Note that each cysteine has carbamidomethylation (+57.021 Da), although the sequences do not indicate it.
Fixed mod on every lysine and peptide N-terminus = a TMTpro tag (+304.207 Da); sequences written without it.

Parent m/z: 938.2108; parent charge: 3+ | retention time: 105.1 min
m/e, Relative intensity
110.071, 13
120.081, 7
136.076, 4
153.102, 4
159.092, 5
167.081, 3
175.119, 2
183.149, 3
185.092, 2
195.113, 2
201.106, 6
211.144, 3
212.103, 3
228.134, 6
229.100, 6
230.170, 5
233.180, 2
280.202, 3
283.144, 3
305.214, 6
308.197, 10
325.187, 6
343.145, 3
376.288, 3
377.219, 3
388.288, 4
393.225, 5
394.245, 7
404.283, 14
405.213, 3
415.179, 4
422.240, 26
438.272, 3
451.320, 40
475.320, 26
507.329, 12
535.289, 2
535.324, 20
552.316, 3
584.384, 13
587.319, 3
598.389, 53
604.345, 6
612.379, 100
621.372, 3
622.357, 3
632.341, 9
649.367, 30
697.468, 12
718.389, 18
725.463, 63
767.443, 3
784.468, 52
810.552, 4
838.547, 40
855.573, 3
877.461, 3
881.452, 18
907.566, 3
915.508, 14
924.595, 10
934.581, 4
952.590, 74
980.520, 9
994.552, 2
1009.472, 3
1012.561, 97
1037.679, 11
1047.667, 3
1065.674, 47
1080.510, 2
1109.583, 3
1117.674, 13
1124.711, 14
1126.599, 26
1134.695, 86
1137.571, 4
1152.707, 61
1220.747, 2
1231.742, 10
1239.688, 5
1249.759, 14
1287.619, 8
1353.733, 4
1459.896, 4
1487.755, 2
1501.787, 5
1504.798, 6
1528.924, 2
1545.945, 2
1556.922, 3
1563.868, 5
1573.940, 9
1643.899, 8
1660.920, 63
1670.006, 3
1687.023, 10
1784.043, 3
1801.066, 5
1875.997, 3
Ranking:
  VAHILNLSPPLNLNPMWFK: 0.99
Molecular formula: C121[13C]14H212N28[15N]4O30S
Calculated mass: 2811.6119 Da
Backbone bonds with an ion: 17 of 18
Measured neutral mass: 2811.611 Da
Residues whose order the peaks leave open: P10-L11
Explained peaks:
451.32 → y1 +K
598.39 → y2 +F
784.47 → y3 +W
915.51 → y4 +M
1012.56 → y5 +P
1126.60 → y6 +N
1239.69 → y7 +L
1353.73 → y8 +N
1563.87 → y10 +PL
1660.92 → y11 +P
404.28 → b1 +V
475.32 → b2 +A
612.38 → b3 +H
725.46 → b4 +I
838.55 → b5 +L
952.59 → b6 +N
1065.67 → b7 +L
1152.71 → b8 +S
1249.76 → b9 +P
1459.90 → b11 +PL
1573.94 → b12 +N
1687.02 → b13 +L
1801.07 → b14 +N
767.44 → y3-17
1109.58 → y6-17
1643.90 → y11-17
934.58 → b6-18
1047.67 → b7-18
1134.70 → b8-18
1231.74 → b9-18
1556.92 → b12-17
1670.01 → b13-17
1784.04 → b14-17
376.29 → a1
584.38 → a3
697.47 → a4
810.55 → a5
924.60 → a6
1037.68 → a7
1124.71 → a8
1545.95 → a12
167.08 → internal SP-18
183.15 → internal PL-28
185.09 → internal SP
195.11 → internal PP
201.11 → internal PM-28
211.14 → internal PL
212.10 → internal NP
228.13 → internal LN
229.10 → internal PM
308.20 → internal PPL
325.19 → internal PLN
343.15 → internal NPM
415.18 → internal PMW
422.24 → internal PPLN
438.27 → internal PLNL
535.32 → internal PPLNL
552.32 → internal PLNLN
649.37 → internal PPLNLN
110.07 → immonium H
120.08 → immonium F
159.09 → immonium W
305.21 → cleaved tag

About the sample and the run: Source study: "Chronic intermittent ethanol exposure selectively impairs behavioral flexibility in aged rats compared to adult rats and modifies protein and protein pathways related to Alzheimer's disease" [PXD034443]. The biological material was derived from Rattus norvegicus. Recorded for this sample: material: hippocampus; time: young adult (8 weeks old at start); tmt mix: ethanol gavage and water gavage rats; fraction: 9. Protease: trypsin. MS used: Q Exactive HF.